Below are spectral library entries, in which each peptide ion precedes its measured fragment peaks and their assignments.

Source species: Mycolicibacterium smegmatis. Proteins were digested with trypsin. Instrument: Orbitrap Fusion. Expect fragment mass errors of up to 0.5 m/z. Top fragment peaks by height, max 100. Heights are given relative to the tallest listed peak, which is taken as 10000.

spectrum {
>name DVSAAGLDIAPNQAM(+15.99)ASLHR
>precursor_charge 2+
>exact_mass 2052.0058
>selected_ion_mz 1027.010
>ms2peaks
130.28, 693; 141.08, 873; 143.09, 706; 147.16, 836; 156.94, 944; 159.09, 1232; 169.01, 889; 175.13, 3154 [y1+];
187.15, 4307 [a2+]; 195.24, 706; 199.97, 1053; 213.22, 939; 215.18, 4875 [b2+]; 226.16, 772; 230.19, 1519; 231.11, 1013;
240.11, 1056; 242.08, 1028; 269.14, 1176; 284.12, 2993 [b3-H2O+]; 287.11, 1283; 302.18, 2389 [b3+]; 312.18, 2032 [y2+]; 313.04, 1638;
341.13, 1893; 355.11, 5366; 356.11, 2202; 357.10, 3357; 373.25, 1880 [b4+]; 384.16, 2278; 402.16, 1891; 425.21, 1349 [y3+];
426.24, 2047 [b5-H2O+]; 428.17, 2130; 444.16, 3921 [b5+]; 470.22, 1974; 482.50, 1423; 496.16, 1752; 497.29, 3743; 501.33, 2223 [b6+];
512.36, 2742 [y4+]; 515.19, 2764; 516.14, 1307; 569.32, 1382; 570.60, 1525; 571.33, 3325; 596.41, 1071 [b7-H2O+]; 603.23, 1099;
614.35, 1315 [b7+]; 630.46, 1052; 666.40, 897; 667.34, 1150; 674.93, 1016; 684.27, 1149; 711.32, 1113; 723.39, 1600;
729.30, 1962 [b8+]; 730.43, 1335 [y6+]; 737.27, 1487; 740.24, 1182; 748.88, 995; 764.70, 822; 801.21, 1310; 816.16, 1153;
821.45, 1622; 824.50, 1098 [b9-H2O+]; 828.92, 820; 837.51, 795; 843.20, 745; 873.59, 894; 893.40, 1071; 917.83, 881;
929.35, 800 [y8+]; 931.43, 704; 951.60, 728; 963.96, 1937; 979.53, 1075; 995.09, 936; 995.97, 790; 1009.55, 834;
1076.66, 10000; 1077.61, 7793; 1078.56, 1328; 1108.56, 1987; 1140.64, 8706 [y10+]; 1141.61, 8564; 1147.62, 4856; 1148.62, 3506;
1194.66, 817 [y11-NH3+]; 1211.61, 3738 [y11+]; 1212.60, 3611 [y11+ M+1]; 1213.63, 980; 1260.67, 1963; 1261.70, 2067; 1299.65, 889; 1324.73, 938 [y12+];
1325.74, 1406; 1375.74, 2424; 1376.65, 1908; 1439.67, 739 [y13+]
}
Estimated probability: 0.99

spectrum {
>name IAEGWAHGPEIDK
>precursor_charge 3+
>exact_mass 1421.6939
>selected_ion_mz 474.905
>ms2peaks
129.10, 10000 [y1-H2O+]; 130.14, 8115; 131.12, 495; 136.07, 829; 141.11, 660; 143.17, 601; 147.16, 7227 [y1+]; 157.17, 3311 [a2+];
158.05, 557; 159.06, 2703 [Imm-W]; 169.17, 1241; 173.10, 1603; 175.12, 5322; 181.08, 694; 183.14, 2510; 185.11, 3220 [b2+];
185.99, 611; 187.11, 1622; 195.11, 794; 197.30, 681; 199.17, 714; 200.16, 604; 201.15, 1085; 203.14, 1882;
209.25, 948; 210.21, 880; 211.23, 526; 214.03, 477; 215.09, 1503; 216.09, 759; 221.31, 476; 225.14, 695;
226.12, 810; 227.09, 878; 228.14, 440; 229.18, 452; 230.20, 834; 231.03, 567; 232.11, 576; 233.03, 1032;
234.10, 469; 238.14, 561; 239.20, 878; 242.14, 936; 243.15, 505; 244.09, 1647; 245.16, 1011; 257.06, 1422;
262.10, 1492 [y2+]; 278.19, 2015; 284.12, 1088; 298.20, 1783; 322.97, 1646; 328.76, 1520; 342.10, 1151; 349.16, 1487;
355.24, 1131; 357.22, 942 [y3-H2O+]; 398.35, 1534 [y7++]; 416.20, 1077; 422.18, 2981; 436.17, 1516; 446.19, 3130; 460.24, 1598 [b9++];
485.39, 1304; 515.40, 2177; 527.22, 1289 [y9++]; 531.38, 2996; 545.27, 3684; 555.59, 1120 [y10++]; 575.64, 1324; 584.33, 1059 [y5-NH3+];
589.88, 2153; 620.22, 881 [y11++]; 632.39, 5337; 633.40, 2010; 639.37, 957; 658.38, 3079 [y6+]; 659.33, 866 [y6+ M+1]; 697.41, 955;
727.45, 821; 733.41, 2412; 745.53, 3362; 746.56, 2352; 777.43, 448 [y7-H2O+]; 795.44, 1282 [y7+]; 796.42, 881; 830.42, 679;
866.39, 1307 [y8+]; 873.45, 1162; 901.47, 1227 [b9-H2O+]; 911.53, 596; 929.58, 480; 935.53, 526; 972.59, 508; 1000.57, 862;
1075.84, 443; 1109.71, 470 [y10+]; 1131.74, 457; 1163.59, 610
}
Estimated probability: 0.99